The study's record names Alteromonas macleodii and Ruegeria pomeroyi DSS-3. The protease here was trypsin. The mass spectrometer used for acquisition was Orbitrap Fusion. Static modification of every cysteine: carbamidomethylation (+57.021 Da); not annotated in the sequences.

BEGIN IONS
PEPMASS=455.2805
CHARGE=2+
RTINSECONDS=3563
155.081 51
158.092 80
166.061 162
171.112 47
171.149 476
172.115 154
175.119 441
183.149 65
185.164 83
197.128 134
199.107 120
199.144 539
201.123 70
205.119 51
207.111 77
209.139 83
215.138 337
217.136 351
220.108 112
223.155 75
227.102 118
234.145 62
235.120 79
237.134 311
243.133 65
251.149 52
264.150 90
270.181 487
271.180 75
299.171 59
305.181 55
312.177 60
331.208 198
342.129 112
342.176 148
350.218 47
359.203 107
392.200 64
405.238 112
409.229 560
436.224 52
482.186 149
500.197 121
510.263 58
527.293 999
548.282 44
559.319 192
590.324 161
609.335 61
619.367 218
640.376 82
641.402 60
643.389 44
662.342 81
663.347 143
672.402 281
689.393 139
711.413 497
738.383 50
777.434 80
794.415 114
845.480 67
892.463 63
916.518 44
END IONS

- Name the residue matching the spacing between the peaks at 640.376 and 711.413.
  The gap amounts to 71.037; the matching residue is alanine (A) at residue mass 71.037.

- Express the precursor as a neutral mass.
  908.546 Da, where the mass equals 2 times (m/z − 1.00728).

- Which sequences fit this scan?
  VVALPAPSR [99%]

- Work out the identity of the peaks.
  158.092 is y1-17, 171.112 is int(VA), 171.149 is a2, 175.119 is y1, 199.144 is b2, 207.111 is y4-17^2, 264.150 is y5^2, 270.181 is b3, 312.177 is y6-17^2, 342.176 is y3-17, 359.203 is y3, 510.263 is y5-17, 527.293 is y5, 640.376 is y6, 711.413 is y7
Probable co-eluting peptide: ELPEDGTPLPHR (3+), giving 243.133 is b2, 409.229 is y3, 619.367 is y5, 777.434 is y7, 892.463 is y8